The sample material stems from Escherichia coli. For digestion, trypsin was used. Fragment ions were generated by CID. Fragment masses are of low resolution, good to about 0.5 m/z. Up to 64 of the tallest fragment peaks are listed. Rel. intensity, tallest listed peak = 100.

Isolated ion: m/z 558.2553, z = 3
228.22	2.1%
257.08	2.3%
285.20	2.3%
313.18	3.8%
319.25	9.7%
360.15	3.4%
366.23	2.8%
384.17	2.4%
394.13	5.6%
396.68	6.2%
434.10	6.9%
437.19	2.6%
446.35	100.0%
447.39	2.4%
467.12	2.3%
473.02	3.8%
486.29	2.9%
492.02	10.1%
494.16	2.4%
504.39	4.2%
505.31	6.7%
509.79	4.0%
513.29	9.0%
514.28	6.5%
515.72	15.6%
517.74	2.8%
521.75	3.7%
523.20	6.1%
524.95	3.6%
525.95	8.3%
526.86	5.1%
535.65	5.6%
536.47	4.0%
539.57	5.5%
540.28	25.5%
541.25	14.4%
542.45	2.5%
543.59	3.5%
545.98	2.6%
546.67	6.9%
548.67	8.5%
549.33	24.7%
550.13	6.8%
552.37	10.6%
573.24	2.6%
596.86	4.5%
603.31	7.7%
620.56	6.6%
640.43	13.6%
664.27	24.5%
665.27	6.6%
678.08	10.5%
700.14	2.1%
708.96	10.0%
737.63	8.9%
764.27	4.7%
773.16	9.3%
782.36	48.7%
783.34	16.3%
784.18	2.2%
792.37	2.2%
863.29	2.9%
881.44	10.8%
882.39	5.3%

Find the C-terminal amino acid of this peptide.
Arginine, i.e. R.

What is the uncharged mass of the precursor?
Using (m/z − 1.00728) × 3, the mass is 1671.744 Da.

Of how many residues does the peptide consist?
Residues: 17.

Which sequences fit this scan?
GAAGHSSVDVKDDDGSR
P(correct): 0.99
Could also be: none

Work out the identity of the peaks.
y8^2+ at 446.35, b9 at 782.36, a7 at 540.28, y5 at 549.33, y6 at 664.27, b9 M+1 at 783.34, y15^3+ at 515.72, y12^2+ at 640.43, b10 at 881.44, precursor-H2O^3+ at 552.37, b14^2+ at 678.08, y14^3+ at 492.02, y13^2+ at 708.96, y3 at 319.25, y15^2+ at 773.16, y14^2+ at 737.63, b11^2+ at 505.31, y6 M+1 at 665.27, b5 at 394.13, b10 M+1 at 882.39, y11^2+ at 596.86, b4 at 257.08, y7 at 792.37